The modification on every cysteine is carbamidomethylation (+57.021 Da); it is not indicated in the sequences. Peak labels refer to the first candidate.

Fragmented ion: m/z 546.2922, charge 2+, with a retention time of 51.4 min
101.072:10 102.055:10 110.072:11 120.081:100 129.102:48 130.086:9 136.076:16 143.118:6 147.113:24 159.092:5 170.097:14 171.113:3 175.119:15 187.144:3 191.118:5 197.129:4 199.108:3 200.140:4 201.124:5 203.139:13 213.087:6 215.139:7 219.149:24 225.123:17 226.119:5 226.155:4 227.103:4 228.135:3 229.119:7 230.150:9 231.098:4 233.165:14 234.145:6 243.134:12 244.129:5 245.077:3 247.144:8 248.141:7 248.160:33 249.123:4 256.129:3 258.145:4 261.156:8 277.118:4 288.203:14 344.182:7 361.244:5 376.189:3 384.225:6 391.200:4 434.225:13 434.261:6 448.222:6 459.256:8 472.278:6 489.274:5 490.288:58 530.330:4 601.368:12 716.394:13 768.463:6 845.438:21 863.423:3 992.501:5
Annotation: y1 +R (175.119); y2 +I (288.203); y4 +LE (530.330); y5 +A (601.368); y6 +D (716.394); y7 +E (845.438); y8 +F (992.501); b2 +VF (247.144); b3 +E (376.189); a2 (219.149); immonium E (102.055); immonium F (120.081)
Interpretation: VFEDALEIR - 99%
PTMs: none
Elemental formula: C49H78N12O16
Mass error: +3.6 ppm
Protein's organism: Equus caballus
Cleavage: one end was not made by the enzyme

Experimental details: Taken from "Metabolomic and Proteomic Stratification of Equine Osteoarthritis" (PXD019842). Taxonomy: Equus caballus. The sample: material: synovial fluid; extract: ProteoMiner depleted. Proteins were digested with trypsin. Measured on Q Exactive.